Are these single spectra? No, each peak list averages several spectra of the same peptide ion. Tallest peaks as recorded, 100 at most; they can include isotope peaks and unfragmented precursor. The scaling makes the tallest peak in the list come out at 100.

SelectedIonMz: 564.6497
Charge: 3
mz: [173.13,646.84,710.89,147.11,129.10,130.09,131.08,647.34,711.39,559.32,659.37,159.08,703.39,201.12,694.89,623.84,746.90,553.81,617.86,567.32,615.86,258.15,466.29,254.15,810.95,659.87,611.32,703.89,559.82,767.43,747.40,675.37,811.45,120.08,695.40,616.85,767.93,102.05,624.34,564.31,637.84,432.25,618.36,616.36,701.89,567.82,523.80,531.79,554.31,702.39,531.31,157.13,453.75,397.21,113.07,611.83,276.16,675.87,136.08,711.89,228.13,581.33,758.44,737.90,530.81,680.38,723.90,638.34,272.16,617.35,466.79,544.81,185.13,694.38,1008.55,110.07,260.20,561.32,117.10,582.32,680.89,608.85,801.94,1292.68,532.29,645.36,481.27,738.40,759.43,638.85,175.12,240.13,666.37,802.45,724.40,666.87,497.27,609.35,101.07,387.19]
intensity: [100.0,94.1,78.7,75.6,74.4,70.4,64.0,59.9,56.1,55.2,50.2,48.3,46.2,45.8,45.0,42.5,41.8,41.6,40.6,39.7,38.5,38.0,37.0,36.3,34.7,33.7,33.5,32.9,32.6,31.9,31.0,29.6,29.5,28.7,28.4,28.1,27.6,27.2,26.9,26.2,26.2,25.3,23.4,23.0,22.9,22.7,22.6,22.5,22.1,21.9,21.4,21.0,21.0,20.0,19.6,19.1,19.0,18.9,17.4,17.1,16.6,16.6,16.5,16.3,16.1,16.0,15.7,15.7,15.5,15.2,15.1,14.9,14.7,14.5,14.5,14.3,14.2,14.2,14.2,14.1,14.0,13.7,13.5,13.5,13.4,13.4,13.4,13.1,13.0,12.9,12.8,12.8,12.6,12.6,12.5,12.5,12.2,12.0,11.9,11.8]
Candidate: ASLADIIVLAGVVGVEK + a potassium ion in place of a proton (+37.956 Da) (site open)
Estimated probability: 99%
Species: Escherichia coli
What each peak is:
- y1+ +K, 147.11
- y10+, 1008.55
- y11++ +I, 561.32
- y12++ +I, 617.86
- y13++ +D, 675.37
- y14++ +A, 710.89
- y15++ +L, 767.43
- y16++ +S, 810.95
- b2+ +AS, 159.08
- b3+ +L, 272.16
- y1-H2O+, 129.10
- y1-NH3+, 130.09
- y12-H2O++, 608.85
- y14-H2O++, 701.89
- y15-H2O++, 758.44
- y16-H2O++, 801.94
- b3-H2O+, 254.15
- a2+, 131.08
- internal AGV, 228.13
- internal SLAD, 387.19
- y12-H2O++ isotope, 609.35
- y12++ isotope, 618.36
- y13++ isotope, 675.87
- y14-H2O++ isotope, 702.39
- y14++ isotope, 711.39
- y14++ 2nd isotope, 711.89
- y15++ isotope, 767.93
- y16-H2O++ isotope, 802.45
- y16++ isotope, 811.45

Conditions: The sample originates from Escherichia coli. The experiment used HCD for fragmentation.